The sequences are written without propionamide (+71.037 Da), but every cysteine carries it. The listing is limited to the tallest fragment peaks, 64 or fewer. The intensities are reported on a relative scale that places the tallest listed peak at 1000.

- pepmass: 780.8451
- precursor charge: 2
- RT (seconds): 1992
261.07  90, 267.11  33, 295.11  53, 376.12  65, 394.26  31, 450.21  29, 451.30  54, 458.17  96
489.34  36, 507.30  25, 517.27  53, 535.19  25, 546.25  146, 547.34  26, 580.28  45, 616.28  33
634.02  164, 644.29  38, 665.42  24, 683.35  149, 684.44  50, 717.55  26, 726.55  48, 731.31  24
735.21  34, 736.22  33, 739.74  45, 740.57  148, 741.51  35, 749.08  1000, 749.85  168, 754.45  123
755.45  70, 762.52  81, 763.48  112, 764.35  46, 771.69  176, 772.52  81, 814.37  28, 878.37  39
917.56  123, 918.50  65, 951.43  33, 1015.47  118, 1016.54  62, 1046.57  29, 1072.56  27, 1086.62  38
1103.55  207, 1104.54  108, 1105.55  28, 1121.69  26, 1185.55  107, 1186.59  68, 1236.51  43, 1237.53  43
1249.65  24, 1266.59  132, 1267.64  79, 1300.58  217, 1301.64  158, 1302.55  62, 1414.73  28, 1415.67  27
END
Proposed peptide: M[+15.9949]FYGEYAHGIDNK (confident, 99%)
Modifications: oxidation on M1
Elemental formula: C70H97N17O22S
Theoretical neutral mass: 1559.6715 Da
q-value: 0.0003
Neutral mass: 1559.676 Da
Residues whose order the peaks leave open: M1-F2
Identified fragments: 1300.58 -> b11; 1103.55 -> y10; 771.69 -> p-H2O++; 634.02 -> y11++; 1301.64 -> b11 isotope; 683.35 -> y6; 546.25 -> y5; 1266.59 -> y11; 917.56 -> y8; 754.45 -> y7; 1015.47 -> b8; 1104.54 -> y10 isotope; 1185.55 -> b10; 458.17 -> b3; 261.07 -> y2; 1267.64 -> y11 isotope; 755.45 -> y7 isotope; 1186.59 -> b10 isotope; 918.50 -> y8 isotope; 376.12 -> y3; 1016.54 -> b8 isotope; 295.11 -> b2; 684.44 -> y6 isotope; 878.37 -> b7; 644.29 -> b5; 489.34 -> y4; 616.28 -> a5; 267.11 -> a2; 1046.57 -> y9; 1414.73 -> b12; 1415.67 -> b12 isotope; 1072.56 -> b9; 547.34 -> y5 isotope; 1249.65 -> y11-NH3; 665.42 -> y6-H2O

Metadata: Sample details: run type: fraction series; organism: Methanosaeta and Candidatus Velamenicoccus archaeovorus (enrichment culture); material: cells; medium: methanogenic medium with limonene as carbon source; extract: 10 000 S pellet (10kS cells); fraction: gel slice 10. Proteolytic enzyme: trypsin. Peptides were fragmented with CID and the spectra were recorded on LTQ Orbitrap Velos. The fragment scans are low resolution (about ±0.5 m/z).